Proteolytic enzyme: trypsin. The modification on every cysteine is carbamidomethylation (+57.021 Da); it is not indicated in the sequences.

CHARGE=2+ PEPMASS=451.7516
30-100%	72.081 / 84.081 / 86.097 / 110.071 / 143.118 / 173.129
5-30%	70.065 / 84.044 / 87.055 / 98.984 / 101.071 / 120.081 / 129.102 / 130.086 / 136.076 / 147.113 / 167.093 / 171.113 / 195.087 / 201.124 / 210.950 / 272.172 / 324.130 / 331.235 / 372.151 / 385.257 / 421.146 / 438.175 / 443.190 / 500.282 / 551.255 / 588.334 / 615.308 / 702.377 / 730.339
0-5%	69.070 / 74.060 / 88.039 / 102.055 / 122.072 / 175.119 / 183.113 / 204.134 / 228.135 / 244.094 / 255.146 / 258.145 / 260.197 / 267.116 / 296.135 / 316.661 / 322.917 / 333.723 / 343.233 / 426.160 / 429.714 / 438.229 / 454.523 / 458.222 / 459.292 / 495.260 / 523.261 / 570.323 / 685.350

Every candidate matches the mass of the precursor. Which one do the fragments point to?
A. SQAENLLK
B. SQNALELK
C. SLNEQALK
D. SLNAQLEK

The answer is C. Matched b and y ions: 2 for A, 2 for B, 7 for C and 4 for D.

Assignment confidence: 0.99
Annotated peaks: y(1) = 147.11; y(2) = 260.20; y(3) = 331.24; y(4) = 459.29; y(5) = 588.33; y(6) = 702.38; b(2) = 201.12; y(1)-H2O = 129.10; y(1)-NH3 = 130.09; y(5)-H2O = 570.32; y(6)-NH3 = 685.35; b(2)-H2O = 183.11; a(2) = 173.13; int. NEQ = 372.15; int. NEQA = 443.19; imm E-H2O = 84.04; imm K-NH3 = 84.08; imm L/I = 86.10; imm N = 87.06; imm Q = 101.07; imm E = 102.06